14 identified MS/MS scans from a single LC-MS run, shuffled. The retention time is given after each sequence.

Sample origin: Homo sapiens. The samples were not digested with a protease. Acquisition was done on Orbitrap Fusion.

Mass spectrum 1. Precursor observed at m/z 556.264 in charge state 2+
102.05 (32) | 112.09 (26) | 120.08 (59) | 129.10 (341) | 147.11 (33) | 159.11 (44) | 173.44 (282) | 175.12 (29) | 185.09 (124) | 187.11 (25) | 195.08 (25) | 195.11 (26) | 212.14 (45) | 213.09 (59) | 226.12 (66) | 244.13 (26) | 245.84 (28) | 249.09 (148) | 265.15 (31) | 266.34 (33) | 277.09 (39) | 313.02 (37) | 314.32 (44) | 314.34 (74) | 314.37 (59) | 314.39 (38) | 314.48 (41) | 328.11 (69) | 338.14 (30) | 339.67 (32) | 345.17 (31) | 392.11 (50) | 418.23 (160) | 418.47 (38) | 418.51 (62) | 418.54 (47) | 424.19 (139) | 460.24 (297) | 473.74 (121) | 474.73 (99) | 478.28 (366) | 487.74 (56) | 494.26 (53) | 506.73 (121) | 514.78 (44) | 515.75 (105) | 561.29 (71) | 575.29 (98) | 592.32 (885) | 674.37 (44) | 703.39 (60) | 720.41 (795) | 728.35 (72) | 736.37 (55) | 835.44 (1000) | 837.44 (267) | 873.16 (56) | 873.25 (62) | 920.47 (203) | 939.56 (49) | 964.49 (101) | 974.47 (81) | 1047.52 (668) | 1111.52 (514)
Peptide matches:
* M(+15.99)EDKNGRFV | confident
Matched peaks: 102.05 (imm(E)), 112.09 (imm(R-NH3)), 120.08 (imm(F)), 213.09 (b2-CH4SO), 244.13 (DK internal), 249.09 (a2), 265.15 (y2), 277.09 (b2), 328.11 (b3-CH4SO), 392.11 (b3), 418.23 (y7++), 424.19 (b7++), 473.74 (y8-H2O++), 478.28 (y4), 575.29 (y5-NH3), 592.32 (y5), 703.39 (y6-NH3), 720.41 (y6), 835.44 (y7), 964.49 (y8), 1111.52 (parent)
Recorded at 21.8 min

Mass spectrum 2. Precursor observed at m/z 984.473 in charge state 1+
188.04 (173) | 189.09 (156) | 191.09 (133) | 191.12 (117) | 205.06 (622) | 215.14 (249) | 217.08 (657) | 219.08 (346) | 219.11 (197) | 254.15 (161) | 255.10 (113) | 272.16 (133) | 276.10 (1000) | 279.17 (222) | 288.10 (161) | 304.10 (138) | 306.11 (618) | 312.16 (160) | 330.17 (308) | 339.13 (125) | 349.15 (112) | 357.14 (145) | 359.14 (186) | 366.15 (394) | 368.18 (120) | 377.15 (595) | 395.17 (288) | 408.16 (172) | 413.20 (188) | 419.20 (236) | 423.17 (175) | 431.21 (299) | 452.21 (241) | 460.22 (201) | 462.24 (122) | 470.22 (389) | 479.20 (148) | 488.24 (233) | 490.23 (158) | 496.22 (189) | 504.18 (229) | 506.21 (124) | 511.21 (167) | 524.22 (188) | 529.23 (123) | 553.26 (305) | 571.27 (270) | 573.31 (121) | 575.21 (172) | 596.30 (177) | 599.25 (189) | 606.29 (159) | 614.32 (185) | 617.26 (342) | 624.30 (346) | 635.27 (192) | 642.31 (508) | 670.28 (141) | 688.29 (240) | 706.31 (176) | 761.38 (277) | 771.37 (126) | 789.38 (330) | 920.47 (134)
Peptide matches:
* SELTGM(+15.99)AFI | confident
Matched peaks: 189.09 (a2), 217.08 (b2), 254.15 (LTG-H2O internal), 272.16 (LTG internal), 276.10 (GM(+15.99)A internal), 279.17 (y2), 288.10 (TGM(+15.99)-H2O internal), 306.11 (TGM(+15.99) internal), 330.17 (b3), 366.15 (M(+15.99)AF internal), 377.15 (TGM(+15.99)A internal), 413.20 (b4-H2O), 419.20 (LTGM(+15.99) internal), 423.17 (GM(+15.99)AF internal), 431.21 (b4), 470.22 (b5-H2O), 488.24 (b5), 571.27 (b6-CH4SO), 617.26 (b6-H2O), 635.27 (b6), 642.31 (b7-CH4SO), 688.29 (b7-H2O), 706.31 (b7), 789.38 (b8-CH4SO), 920.47 (parent-CH4SO)
Recorded at 72.4 min

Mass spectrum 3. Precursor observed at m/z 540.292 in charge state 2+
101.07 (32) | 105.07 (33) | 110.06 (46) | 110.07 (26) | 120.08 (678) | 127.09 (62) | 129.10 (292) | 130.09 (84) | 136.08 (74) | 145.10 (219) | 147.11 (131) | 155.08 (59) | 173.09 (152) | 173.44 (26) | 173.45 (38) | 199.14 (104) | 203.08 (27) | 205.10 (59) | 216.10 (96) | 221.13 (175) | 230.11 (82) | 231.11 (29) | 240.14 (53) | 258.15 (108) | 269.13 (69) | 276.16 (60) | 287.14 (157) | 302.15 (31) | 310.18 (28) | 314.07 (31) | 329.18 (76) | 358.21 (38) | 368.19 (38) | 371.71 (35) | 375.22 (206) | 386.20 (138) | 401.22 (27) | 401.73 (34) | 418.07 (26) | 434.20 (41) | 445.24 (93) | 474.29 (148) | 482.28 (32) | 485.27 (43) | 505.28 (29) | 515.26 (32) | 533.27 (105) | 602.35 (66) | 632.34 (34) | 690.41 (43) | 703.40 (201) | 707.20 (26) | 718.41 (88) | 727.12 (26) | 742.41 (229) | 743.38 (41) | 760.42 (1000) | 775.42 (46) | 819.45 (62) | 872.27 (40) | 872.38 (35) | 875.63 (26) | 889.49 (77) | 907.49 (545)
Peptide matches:
* ATFGTQVVEK | confident
Matched peaks: 101.07 (imm(Q)), 120.08 (imm(F)), 129.10 (y1-H2O), 130.09 (y1-NH3), 145.10 (a2), 147.11 (y1), 155.08 (b2-H2O), 173.09 (b2), 205.10 (FG internal), 230.11 (TQ internal), 258.15 (y2-H2O), 269.13 (GTQ-H2O internal), 276.16 (y2), 287.14 (GTQ internal), 302.15 (b3-H2O), 329.18 (TQV internal), 371.71 (y7-H2O++), 375.22 (y3), 386.20 (GTQV internal), 434.20 (FGTQ internal), 445.24 (y8-H2O++), 474.29 (y4), 602.35 (y5), 703.40 (y6), 742.41 (y7-H2O), 760.42 (y7), 907.49 (y8)
Recorded at 34.6 min

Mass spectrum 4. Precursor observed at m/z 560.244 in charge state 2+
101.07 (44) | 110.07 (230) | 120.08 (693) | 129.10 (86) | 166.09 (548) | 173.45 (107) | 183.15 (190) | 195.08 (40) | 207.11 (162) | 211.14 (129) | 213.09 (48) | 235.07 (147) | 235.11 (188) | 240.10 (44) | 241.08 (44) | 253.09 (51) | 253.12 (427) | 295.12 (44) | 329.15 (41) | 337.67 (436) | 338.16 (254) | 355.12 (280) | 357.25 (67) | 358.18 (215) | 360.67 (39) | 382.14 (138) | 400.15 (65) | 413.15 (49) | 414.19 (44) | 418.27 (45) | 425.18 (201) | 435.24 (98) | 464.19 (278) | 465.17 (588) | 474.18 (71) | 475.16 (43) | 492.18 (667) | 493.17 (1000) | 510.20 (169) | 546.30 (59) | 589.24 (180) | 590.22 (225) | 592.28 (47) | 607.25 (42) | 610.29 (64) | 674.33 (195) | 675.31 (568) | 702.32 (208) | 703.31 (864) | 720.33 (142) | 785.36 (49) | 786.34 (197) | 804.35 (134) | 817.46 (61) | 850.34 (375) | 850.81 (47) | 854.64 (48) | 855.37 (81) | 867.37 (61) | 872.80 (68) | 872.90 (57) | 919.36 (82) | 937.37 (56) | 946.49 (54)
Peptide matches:
* QEDHPIM(+15.99)SF | confident
Matched peaks: 101.07 (a1), 110.07 (imm(H)), 120.08 (imm(F)), 166.09 (y1), 183.15 (PI-CO internal), 211.14 (PI internal), 235.07 (M(+15.99)S internal), 235.11 (y2-H2O), 240.10 (b2-H2O), 241.08 (b2-NH3), 253.09 (DH internal), 253.12 (y2), 295.12 (b5-H2O++), 355.12 (b3-H2O), 358.18 (PIM(+15.99) internal), 360.67 (b6++), 382.14 (y3-H2O), 400.15 (y3), 425.18 (b7-H2O++), 492.18 (b4-H2O), 493.17 (b4-NH3), 510.20 (b4), 589.24 (b5-H2O), 590.22 (b5-NH3), 592.28 (y5-H2O), 607.25 (b5), 610.29 (y5), 702.32 (b6-H2O), 703.31 (b6-NH3), 720.33 (b6), 850.34 (b7-NH3), 867.37 (b7), 937.37 (b8-NH3)
Recorded at 37.0 min

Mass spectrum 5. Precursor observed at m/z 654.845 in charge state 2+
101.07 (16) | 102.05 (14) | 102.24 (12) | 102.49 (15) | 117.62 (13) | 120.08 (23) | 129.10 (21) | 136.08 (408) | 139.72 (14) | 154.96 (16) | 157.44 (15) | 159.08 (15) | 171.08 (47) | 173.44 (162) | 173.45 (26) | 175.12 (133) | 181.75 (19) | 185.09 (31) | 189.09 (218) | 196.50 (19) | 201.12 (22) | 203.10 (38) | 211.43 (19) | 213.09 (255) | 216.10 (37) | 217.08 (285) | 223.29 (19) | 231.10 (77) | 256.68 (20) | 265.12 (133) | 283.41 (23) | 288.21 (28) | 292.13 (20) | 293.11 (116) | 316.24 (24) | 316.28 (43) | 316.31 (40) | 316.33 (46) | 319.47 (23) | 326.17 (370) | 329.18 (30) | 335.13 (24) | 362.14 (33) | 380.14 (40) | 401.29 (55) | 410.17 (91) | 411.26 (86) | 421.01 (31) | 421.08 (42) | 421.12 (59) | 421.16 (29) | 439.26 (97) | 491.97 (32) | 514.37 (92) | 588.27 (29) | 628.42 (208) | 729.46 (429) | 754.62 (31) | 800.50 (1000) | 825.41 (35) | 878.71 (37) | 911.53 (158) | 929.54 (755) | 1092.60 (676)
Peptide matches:
* SEYEATNLLIR | confident
Matched peaks: 102.05 (imm(E)), 136.08 (imm(Y)), 175.12 (y1), 189.09 (a2), 216.10 (TN internal), 217.08 (b2), 265.12 (EY-CO internal), 288.21 (y2), 293.11 (EY internal), 329.18 (TNL internal), 362.14 (b3-H2O), 380.14 (b3), 401.29 (y3), 514.37 (y4), 628.42 (y5), 729.46 (y6), 800.50 (y7), 911.53 (y8-H2O), 929.54 (y8), 1092.60 (y9)
Recorded at 57.8 min

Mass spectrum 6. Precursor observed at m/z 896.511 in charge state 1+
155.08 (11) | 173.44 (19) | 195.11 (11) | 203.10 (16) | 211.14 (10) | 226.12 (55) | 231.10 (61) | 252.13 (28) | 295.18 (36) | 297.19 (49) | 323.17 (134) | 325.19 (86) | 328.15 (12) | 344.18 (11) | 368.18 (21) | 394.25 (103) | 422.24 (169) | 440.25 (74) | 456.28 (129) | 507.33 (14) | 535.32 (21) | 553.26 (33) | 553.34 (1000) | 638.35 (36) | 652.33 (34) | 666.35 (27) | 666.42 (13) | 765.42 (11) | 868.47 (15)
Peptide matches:
* TEIPPGAVI | confident
Matched peaks: 155.08 (PG internal), 195.11 (PP internal), 203.10 (a2), 211.14 (IP internal), 226.12 (PGA internal), 231.10 (b2), 252.13 (PPG internal), 323.17 (PPGA internal), 325.19 (PGAV internal), 344.18 (b3), 422.24 (PPGAV internal), 456.28 (y5), 553.34 (y6), 638.35 (a7), 666.35 (b7), 666.42 (y7), 765.42 (b8)
Recorded at 65.1 min

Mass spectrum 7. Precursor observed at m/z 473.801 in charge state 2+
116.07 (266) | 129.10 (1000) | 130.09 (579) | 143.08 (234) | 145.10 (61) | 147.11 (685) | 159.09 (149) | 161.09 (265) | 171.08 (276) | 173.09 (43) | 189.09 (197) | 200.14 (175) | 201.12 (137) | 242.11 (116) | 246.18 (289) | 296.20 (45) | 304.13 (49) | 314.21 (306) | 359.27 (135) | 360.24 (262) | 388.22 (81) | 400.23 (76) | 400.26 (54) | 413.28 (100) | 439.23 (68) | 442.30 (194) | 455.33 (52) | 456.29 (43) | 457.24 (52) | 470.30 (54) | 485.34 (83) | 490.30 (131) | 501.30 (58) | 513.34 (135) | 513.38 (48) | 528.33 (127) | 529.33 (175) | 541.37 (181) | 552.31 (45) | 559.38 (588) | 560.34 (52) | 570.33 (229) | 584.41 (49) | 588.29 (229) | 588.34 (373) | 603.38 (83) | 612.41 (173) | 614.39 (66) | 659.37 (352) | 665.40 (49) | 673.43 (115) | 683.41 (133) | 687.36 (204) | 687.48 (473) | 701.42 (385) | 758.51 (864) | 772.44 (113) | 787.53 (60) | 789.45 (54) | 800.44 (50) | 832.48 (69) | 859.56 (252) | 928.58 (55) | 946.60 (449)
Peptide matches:
* STAKSLLVK | confident
Matched peaks: 129.10 (y1-H2O), 130.09 (y1-NH3), 145.10 (TA-CO internal), 147.11 (y1), 161.09 (a2), 171.08 (b2-H2O), 173.09 (TA internal), 189.09 (b2), 200.14 (AK internal), 201.12 (SL internal), 242.11 (b3-H2O), 246.18 (y2), 296.20 (SLL-H2O internal), 314.21 (SLL internal), 359.27 (y3), 388.22 (b4), 400.26 (AKSL internal), 413.28 (SLLV internal), 442.30 (KSLL internal), 457.24 (b5-H2O), 541.37 (y5-H2O), 559.38 (y5), 560.34 (a6), 570.33 (b6-H2O), 588.34 (b6), 673.43 (a7), 683.41 (b7-H2O), 687.48 (y6), 701.42 (b7), 758.51 (y7), 859.56 (y8), 946.60 (parent)
Recorded at 23.9 min

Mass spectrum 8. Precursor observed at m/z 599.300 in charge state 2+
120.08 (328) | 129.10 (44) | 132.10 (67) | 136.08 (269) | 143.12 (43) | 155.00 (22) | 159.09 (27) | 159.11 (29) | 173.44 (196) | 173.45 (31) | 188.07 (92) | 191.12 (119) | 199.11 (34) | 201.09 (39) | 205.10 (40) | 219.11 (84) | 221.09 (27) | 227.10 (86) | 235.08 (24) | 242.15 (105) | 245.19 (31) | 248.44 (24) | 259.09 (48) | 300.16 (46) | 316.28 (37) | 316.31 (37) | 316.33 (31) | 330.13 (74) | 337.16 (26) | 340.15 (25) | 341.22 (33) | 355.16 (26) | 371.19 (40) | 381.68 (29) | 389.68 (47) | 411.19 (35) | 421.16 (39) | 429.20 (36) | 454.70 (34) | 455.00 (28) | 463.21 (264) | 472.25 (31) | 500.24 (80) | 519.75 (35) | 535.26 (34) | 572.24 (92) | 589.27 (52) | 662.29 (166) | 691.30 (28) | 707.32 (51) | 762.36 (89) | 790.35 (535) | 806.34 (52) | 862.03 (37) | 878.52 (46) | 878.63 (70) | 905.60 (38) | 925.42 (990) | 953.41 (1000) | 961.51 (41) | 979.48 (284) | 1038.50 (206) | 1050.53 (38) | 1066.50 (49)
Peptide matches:
* FAGDRDQYIL | confident
Matched peaks: 120.08 (imm(F)), 132.10 (y1), 136.08 (imm(Y)), 191.12 (a2), 219.11 (b2), 245.19 (y2), 662.29 (b6), 762.36 (a7), 790.35 (b7), 925.42 (a8), 953.41 (b8), 979.48 (y8), 1038.50 (a9), 1050.53 (y9), 1066.50 (b9)
Recorded at 56.8 min

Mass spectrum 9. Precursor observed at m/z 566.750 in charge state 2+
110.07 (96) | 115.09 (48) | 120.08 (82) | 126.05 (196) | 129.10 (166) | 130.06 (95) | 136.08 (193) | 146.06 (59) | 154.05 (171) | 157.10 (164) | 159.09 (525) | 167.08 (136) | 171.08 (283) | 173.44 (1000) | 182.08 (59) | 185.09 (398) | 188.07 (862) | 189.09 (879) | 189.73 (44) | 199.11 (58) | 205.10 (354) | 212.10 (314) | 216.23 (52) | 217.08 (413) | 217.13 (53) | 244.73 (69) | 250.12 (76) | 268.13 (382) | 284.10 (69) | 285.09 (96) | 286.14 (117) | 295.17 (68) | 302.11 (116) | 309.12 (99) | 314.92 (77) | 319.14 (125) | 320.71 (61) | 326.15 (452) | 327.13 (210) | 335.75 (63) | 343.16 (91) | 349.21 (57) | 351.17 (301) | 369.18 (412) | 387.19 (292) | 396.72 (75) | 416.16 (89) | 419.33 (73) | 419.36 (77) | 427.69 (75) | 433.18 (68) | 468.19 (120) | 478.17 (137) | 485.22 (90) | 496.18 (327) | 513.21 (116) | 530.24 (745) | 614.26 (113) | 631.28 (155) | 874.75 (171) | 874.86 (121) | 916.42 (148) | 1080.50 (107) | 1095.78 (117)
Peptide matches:
* SEPSTTPNNW | confident
Matched peaks: 159.09 (imm(W)), 189.09 (a2), 205.10 (y1), 217.08 (b2), 286.14 (a3), 302.11 (y2-NH3), 319.14 (y2), 326.15 (PNN internal), 387.19 (PSTT internal), 416.16 (y3-NH3), 433.18 (y3), 513.21 (y4-NH3), 530.24 (y4), 614.26 (y5-NH3), 631.28 (y5), 916.42 (y8)
Recorded at 46.2 min

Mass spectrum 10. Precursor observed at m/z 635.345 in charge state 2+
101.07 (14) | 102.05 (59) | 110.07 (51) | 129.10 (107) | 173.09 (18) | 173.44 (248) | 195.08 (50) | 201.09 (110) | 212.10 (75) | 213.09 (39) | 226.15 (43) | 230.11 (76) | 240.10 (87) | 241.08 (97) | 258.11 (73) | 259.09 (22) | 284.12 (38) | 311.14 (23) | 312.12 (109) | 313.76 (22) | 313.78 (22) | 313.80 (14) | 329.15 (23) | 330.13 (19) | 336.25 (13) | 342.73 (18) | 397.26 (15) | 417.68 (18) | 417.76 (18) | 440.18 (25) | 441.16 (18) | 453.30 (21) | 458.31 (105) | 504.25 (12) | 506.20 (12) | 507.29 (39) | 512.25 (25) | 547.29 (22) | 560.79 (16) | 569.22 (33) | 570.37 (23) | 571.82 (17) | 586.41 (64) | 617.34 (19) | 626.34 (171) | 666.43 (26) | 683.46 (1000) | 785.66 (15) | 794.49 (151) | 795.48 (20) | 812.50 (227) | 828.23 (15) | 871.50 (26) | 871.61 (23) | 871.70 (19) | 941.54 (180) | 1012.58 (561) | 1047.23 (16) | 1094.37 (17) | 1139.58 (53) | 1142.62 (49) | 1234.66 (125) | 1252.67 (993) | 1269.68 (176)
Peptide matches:
* QEAEEPKARVL | confident
Matched peaks: 101.07 (a1), 102.05 (imm(E)), 173.09 (EA-CO internal), 201.09 (EA internal), 226.15 (PK internal), 230.11 (a2), 240.10 (b2-H2O), 241.08 (b2-NH3), 258.11 (b2), 259.09 (EE internal), 311.14 (b3-H2O), 312.12 (b3-NH3), 329.15 (b3), 330.13 (EAE internal), 440.18 (b4-H2O), 441.16 (b4-NH3), 453.30 (PKAR internal), 458.31 (y4), 569.22 (b5-H2O), 586.41 (y5), 626.34 (parent-H2O++), 666.43 (y6-NH3), 683.46 (y6), 794.49 (y7-H2O), 795.48 (y7-NH3), 812.50 (y7), 941.54 (y8), 1012.58 (y9), 1269.68 (parent)
Recorded at 25.5 min

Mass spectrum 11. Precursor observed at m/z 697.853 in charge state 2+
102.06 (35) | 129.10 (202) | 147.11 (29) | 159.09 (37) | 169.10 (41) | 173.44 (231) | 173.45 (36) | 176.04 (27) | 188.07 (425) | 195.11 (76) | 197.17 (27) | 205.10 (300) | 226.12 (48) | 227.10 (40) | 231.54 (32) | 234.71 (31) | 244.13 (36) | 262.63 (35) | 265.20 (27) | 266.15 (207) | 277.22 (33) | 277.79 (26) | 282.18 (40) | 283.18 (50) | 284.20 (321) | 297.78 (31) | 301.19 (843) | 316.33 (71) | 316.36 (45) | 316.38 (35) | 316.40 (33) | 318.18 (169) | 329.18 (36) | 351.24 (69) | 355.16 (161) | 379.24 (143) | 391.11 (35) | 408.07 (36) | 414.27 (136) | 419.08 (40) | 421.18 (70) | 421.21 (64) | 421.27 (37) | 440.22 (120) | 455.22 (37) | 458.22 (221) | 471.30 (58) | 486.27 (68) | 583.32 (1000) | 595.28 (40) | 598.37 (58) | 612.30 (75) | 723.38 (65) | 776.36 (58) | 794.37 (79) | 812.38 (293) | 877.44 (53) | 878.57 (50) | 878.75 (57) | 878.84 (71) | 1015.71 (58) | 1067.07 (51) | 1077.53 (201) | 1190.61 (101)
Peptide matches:
* AEKEPEQPPALW | confident
Matched peaks: 102.06 (imm(E)), 159.09 (imm(W)), 169.10 (PA internal), 195.11 (PP internal), 205.10 (y1), 226.12 (QP internal), 227.10 (EP internal), 266.15 (PPA internal), 282.18 (PAL internal), 301.19 (a3), 318.18 (y2), 329.18 (b3), 355.16 (PEQ internal), 379.24 (PPAL internal), 440.22 (b4-H2O), 455.22 (b8++), 458.22 (b4), 486.27 (y4), 583.32 (y5), 794.37 (b7-H2O), 812.38 (b7), 1077.53 (b10), 1190.61 (b11)
Recorded at 58.0 min

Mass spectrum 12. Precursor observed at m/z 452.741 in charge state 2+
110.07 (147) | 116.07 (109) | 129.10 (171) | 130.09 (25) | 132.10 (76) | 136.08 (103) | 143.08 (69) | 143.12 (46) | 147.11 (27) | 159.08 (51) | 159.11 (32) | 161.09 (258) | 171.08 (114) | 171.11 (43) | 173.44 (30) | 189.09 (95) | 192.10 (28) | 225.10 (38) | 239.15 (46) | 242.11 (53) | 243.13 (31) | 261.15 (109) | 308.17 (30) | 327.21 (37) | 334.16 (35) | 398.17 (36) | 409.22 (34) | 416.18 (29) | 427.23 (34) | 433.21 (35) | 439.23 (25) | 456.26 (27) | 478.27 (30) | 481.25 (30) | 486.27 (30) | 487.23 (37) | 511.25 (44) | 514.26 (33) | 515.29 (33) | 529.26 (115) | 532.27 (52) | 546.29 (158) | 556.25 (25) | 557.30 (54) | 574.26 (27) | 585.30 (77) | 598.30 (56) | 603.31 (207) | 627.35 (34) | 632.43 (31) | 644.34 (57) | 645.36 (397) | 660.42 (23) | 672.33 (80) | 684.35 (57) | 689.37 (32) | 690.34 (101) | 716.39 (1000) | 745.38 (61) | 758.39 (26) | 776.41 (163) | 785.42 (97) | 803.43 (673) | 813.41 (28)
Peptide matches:
* TSAVREEL | confident
Matched peaks: 132.10 (y1), 143.12 (AV-CO internal), 159.08 (SA internal), 161.09 (a2), 171.08 (b2-H2O), 171.11 (AV internal), 189.09 (b2), 242.11 (b3-H2O), 243.13 (y2-H2O), 327.21 (AVR internal), 456.26 (AVRE internal), 514.26 (VREE internal), 515.29 (b5), 529.26 (y4-NH3), 546.29 (y4), 627.35 (y5-H2O), 644.34 (b6), 645.36 (y5), 716.39 (y6), 785.42 (y7-H2O), 803.43 (y7)
Recorded at 28.0 min

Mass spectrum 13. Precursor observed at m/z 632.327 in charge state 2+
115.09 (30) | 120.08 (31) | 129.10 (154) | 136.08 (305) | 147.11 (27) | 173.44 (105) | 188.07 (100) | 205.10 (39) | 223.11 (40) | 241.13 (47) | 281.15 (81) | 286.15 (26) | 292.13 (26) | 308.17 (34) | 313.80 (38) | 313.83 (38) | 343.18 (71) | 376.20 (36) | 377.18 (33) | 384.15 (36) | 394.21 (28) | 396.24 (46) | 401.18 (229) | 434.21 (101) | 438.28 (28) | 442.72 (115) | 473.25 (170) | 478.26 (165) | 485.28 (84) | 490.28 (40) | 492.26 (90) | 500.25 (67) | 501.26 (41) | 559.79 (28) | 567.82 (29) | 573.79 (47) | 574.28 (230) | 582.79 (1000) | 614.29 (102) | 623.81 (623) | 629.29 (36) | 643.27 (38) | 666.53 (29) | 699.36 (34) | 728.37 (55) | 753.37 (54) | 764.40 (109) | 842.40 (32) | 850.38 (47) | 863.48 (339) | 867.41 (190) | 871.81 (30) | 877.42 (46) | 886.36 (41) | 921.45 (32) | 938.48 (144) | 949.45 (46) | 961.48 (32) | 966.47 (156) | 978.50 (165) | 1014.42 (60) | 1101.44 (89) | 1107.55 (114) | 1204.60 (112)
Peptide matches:
* REDVNRNVYV | confident
Matched peaks: 136.08 (imm(Y)), 281.15 (y2), 286.15 (b2), 377.18 (b6-NH3++), 384.15 (b3-NH3), 401.18 (b3), 434.21 (b7-NH3++), 442.72 (b7++), 492.26 (b8++), 500.25 (b4), 573.79 (b9++), 614.29 (b5), 623.81 (parent-NH3++), 753.37 (b6-NH3), 764.40 (y6), 863.48 (y7), 867.41 (b7-NH3), 961.48 (y8-NH3), 966.47 (b8-NH3), 978.50 (y8), 1107.55 (y9)
Recorded at 30.4 min

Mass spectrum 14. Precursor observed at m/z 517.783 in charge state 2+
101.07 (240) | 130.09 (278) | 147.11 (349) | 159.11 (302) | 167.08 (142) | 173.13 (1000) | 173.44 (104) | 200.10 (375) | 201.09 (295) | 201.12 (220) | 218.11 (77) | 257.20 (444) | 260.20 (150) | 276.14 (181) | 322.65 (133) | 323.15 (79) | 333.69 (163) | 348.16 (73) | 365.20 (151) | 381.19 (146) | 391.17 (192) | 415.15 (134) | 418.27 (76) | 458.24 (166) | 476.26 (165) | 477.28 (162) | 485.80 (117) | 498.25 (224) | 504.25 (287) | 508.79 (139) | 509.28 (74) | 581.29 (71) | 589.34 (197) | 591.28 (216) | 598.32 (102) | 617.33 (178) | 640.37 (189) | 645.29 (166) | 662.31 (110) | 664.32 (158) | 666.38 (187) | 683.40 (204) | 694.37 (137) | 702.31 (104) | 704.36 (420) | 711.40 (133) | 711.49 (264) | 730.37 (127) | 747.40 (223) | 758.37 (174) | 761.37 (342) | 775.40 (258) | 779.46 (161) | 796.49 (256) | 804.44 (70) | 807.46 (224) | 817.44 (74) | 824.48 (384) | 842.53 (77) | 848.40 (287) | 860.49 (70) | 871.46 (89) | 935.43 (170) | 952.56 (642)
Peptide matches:
* TVM(+15.99)KDILQA | confident
Matched peaks: 101.07 (imm(Q)), 173.13 (a2), 200.10 (y2-H2O), 201.09 (y2-NH3), 201.12 (b2), 218.11 (y2), 348.16 (b3), 391.17 (M(+15.99)KD internal), 458.24 (b4-H2O), 476.26 (b4), 504.25 (M(+15.99)KDI internal), 591.28 (b5), 640.37 (b6-CH4SO), 704.36 (b6), 817.44 (b7)
Recorded at 36.0 min